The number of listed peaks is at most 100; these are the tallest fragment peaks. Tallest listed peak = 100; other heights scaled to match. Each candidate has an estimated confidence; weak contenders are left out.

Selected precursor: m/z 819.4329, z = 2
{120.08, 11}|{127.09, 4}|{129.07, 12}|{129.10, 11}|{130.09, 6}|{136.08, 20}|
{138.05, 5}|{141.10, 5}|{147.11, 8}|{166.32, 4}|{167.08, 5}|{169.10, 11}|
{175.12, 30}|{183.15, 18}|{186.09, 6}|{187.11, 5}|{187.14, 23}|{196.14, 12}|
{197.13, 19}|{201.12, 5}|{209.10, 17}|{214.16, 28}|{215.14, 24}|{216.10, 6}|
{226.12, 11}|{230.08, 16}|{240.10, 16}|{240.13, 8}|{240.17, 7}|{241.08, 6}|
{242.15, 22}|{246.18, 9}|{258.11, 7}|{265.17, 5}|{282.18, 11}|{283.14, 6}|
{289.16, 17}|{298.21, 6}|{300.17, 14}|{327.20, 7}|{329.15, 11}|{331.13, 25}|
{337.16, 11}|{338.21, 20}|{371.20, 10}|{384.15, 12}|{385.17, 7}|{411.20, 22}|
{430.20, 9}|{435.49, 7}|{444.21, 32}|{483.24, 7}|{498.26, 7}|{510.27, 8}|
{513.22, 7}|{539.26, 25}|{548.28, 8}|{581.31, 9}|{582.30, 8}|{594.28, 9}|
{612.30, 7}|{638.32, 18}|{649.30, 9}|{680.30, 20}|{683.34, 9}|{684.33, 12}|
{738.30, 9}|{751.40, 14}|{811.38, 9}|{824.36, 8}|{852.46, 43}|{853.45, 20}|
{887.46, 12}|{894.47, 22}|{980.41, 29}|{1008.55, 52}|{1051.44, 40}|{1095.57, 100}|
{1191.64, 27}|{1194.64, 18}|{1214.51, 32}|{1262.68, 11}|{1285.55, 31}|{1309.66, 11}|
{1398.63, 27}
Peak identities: y1+ 175.12; y4+ 539.26; y5+ 638.32; y6+ 751.40; y7+ 852.46; y9+ 1008.55; y10+ 1095.57; y11+ 1194.64; y12+ 1309.66; b2+ 215.14; b4+ 444.21; b9+ 887.46; b2-H2O+ 197.13; b6-H2O+ 612.30; a2+ 187.14; int(NDV) 329.15; int(TND) 331.13; Y immonium 136.08
Best match: LTNDVSGVTLVSNYR
P(correct): 99%
Modified residues: none
Precursor error: +5.6 ppm
Matched intensity: 37%
Looks chimeric with: QILAYAGQDFEDNR [z=2] - b2+ 242.15; y2+ 289.16; y5+ 680.30; y8+ 980.41; y9+ 1051.44; y10+ 1214.51; y11+ 1285.55; y12+ 1398.63

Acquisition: Digested with trypsin. Fragmentation: HCD.